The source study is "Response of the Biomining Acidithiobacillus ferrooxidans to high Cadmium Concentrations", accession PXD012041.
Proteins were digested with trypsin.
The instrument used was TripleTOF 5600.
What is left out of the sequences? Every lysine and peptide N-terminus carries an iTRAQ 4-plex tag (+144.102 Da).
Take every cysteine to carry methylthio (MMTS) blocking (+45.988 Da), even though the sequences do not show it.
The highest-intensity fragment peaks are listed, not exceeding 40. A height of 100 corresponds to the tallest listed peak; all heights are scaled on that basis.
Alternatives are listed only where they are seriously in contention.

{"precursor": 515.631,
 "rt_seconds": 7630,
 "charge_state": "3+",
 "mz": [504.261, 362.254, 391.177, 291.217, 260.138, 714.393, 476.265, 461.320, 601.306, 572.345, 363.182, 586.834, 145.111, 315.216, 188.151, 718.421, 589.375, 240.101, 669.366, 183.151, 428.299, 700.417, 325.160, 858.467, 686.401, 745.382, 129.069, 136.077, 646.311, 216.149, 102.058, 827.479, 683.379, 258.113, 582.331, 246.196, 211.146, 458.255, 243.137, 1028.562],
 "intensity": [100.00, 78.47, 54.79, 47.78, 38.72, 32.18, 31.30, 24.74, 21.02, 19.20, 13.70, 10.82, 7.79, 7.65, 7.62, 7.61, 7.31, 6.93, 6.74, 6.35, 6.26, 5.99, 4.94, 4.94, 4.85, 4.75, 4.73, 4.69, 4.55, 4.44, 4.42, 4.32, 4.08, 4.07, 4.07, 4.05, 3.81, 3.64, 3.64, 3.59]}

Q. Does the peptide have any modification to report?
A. None to report.

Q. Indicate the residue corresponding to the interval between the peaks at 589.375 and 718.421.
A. Peak-to-peak difference 129.046; matches glutamate (E), residue mass 129.043.

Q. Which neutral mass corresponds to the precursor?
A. M = (m/z − 1.00728) × 3 = 1543.871 Da.

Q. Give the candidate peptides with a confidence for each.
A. DMLPILEQVAK (prob. 0.99)

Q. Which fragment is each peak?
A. b1 (260.138); y1 (291.217); y2 (362.254); a2 (363.182); b2 (391.177); y3 (461.320); a3 (476.265); b3 (504.261); y4-NH3 (572.345); y4 (589.375); b4 (601.306); a5 (686.401); y5-H2O (700.417); b5 (714.393); y5 (718.421); b6 (827.479)

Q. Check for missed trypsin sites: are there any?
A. No missed cleavages.

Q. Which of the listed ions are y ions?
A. y1, y2, y3, y4 and y5.